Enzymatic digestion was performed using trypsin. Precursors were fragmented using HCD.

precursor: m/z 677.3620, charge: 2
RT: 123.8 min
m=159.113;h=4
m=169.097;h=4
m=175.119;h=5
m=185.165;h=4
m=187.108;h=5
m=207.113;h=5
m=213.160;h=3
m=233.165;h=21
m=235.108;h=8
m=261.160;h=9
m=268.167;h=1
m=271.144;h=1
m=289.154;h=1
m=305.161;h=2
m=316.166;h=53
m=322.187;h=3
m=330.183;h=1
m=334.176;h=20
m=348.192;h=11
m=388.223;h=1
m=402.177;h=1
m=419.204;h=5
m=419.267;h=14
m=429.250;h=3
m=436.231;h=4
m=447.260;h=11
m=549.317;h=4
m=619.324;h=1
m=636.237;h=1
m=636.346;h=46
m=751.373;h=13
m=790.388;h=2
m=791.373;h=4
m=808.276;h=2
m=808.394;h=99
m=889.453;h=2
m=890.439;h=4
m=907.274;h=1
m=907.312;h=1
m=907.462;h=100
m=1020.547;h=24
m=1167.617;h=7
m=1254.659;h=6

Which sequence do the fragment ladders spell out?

Since the precursor at m/z 677.3620 has charge 2+, its neutral mass is 1352.709 Da.

y series, C-terminal end first, starting from the mass of water plus a proton (19.018):
y1 175.119: +156.101 = R
y2 322.187: +147.068 = F
y3 436.231: +114.044 = N
y4 549.317: +113.086 = L/I
y5 636.346: +87.029 = S
y6 751.373: +115.027 = D
y7 808.394: +57.021 = G
y8 907.462: +99.068 = V
y9 1020.547: +113.085 = L/I
y10 1167.617: +147.070 = F
y11 1254.659: +87.042 = S
Remaining mass between the last y ion and MH+: 99.06 = V

The b series goes from the N-terminus, and its starting value is a proton (1.007):
b2 187.108: +186.101 = a gap consistent with S + V
b3 334.176: +147.068 = F
b4 447.260: +113.084 = L/I

The peptide assignment is VSFIVGDSLNFR, for which the calculated mass is 1352.709 Da. Telling L from I takes more than these masses.

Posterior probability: 99%
Fragment assignments: 159.113 = a2, 169.097 = b2-18, 175.119 = y1, 185.165 = IV-28 internal, 187.108 = b2, 207.113 = SF-28 internal, 213.160 = IV internal, 233.165 = FI-28 internal, 235.108 = SF internal, 261.160 = FI internal, 305.161 = y2-17, 316.166 = b3-18, 322.187 = y2, 330.183 = SFI-18 internal, 334.176 = b3, 348.192 = SFI internal, 419.204 = y3-17, 419.267 = a4, 429.250 = b4-18, 436.231 = y3, 447.260 = b4, 549.317 = y4, 619.324 = y5-17, 636.346 = y5, 751.373 = y6, 790.388 = y7-18, 791.373 = y7-17, 808.394 = y7, 889.453 = y8-18, 890.439 = y8-17, 907.462 = y8, 1020.547 = y9, 1167.617 = y10, 1254.659 = y11